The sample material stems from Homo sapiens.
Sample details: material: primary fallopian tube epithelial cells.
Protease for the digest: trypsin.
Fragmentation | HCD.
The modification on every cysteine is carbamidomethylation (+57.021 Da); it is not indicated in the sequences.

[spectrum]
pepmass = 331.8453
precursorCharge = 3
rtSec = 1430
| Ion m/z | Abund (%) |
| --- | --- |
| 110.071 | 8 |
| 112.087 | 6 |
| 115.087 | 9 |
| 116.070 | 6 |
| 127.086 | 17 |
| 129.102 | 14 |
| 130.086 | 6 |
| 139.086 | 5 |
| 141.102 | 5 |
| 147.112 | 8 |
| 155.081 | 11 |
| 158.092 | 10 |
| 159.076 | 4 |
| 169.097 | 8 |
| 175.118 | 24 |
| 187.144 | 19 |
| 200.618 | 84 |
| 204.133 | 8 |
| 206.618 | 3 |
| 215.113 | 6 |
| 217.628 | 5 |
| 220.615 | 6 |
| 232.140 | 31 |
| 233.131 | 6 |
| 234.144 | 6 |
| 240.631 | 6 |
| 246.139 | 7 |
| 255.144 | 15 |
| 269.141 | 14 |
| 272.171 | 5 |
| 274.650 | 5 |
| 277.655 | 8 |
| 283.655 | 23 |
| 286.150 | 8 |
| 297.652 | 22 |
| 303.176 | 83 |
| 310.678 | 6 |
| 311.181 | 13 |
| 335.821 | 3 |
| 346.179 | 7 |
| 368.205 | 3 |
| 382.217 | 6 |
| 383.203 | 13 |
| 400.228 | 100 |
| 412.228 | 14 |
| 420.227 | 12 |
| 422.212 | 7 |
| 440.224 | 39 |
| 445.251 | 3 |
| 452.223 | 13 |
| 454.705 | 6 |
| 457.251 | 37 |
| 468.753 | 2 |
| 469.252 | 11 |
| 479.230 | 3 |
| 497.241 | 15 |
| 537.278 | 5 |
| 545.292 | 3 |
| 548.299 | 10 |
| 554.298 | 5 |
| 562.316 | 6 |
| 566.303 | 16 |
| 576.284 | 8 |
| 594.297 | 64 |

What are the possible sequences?
1. GPREPGPAGR (0.99)

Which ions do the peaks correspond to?
112.09 is immonium R-NH3, 127.09 is a2+, 141.10 is internal PA-CO, 155.08 is b2+, 158.09 is y1-NH3+, 169.10 is internal PA, 175.12 is y1+, 200.62 is y4++, 215.11 is y2-NH3+, 220.62 is b4++, 232.14 is y2+, 269.14 is b5++, 277.66 is y6++, 286.15 is y3-NH3+, 297.65 is b6++, 303.18 is y3+, 311.18 is b3+, 346.18 is b7++, 382.22 is y4-H2O+, 383.20 is y4-NH3+, 400.23 is y4+, 412.23 is a4+, 420.23 is y8++, 422.21 is b4-H2O+, 440.22 is b4+, 457.25 is y5+, 468.75 is y9++, 537.28 is b5+, 554.30 is y6+, 566.30 is a6+, 576.28 is b6-H2O+, 594.30 is b6+

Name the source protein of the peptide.
Epiplakin (EPPK1, P58107), residues 2594 to 2603.